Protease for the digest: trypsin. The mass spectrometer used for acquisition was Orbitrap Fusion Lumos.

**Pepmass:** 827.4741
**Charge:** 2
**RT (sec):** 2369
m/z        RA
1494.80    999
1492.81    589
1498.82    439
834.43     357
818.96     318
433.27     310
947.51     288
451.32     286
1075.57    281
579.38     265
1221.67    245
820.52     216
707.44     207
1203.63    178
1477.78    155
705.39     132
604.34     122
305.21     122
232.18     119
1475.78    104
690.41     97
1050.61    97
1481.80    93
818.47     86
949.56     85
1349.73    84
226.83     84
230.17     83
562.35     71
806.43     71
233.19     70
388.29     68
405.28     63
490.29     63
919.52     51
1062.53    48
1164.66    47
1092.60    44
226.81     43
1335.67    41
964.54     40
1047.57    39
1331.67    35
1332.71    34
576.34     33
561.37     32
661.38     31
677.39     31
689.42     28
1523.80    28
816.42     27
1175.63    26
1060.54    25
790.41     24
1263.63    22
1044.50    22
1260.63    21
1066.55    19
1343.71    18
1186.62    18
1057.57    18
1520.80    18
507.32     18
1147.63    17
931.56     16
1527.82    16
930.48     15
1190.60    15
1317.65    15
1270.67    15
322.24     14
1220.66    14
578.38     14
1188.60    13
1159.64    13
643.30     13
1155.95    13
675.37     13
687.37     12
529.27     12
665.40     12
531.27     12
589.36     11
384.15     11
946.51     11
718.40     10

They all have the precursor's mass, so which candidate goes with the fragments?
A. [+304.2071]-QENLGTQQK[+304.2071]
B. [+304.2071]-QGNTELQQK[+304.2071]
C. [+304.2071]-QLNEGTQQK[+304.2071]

B. Looking at matched b and y ions, we get 8 for A, 16 for B and 8 for C.

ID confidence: 99%
Fragment matches:
451.32,y1+
579.38,y2+
707.44,y3+
820.52,y4+
949.56,y5+
1050.61,y6+
1164.66,y7+
1221.67,y8+
433.27,b1+
490.29,b2+
604.34,b3+
705.39,b4+
834.43,b5+
947.51,b6+
1075.57,b7+
1203.63,b8+
561.37,y2-H2O+
562.35,y2-NH3+
689.42,y3-H2O+
690.41,y3-NH3+
931.56,y5-H2O+
1147.63,y7-NH3+
687.37,b4-H2O+
816.42,b5-H2O+
930.48,b6-NH3+
1057.57,b7-H2O+
405.28,a1+
576.34,a3+
677.39,a4+
806.43,a5+
919.52,a6+
1047.57,a7+
1175.63,a8+
818.47,parent-H2O++
818.96,parent-NH3++
305.21,cleaved tag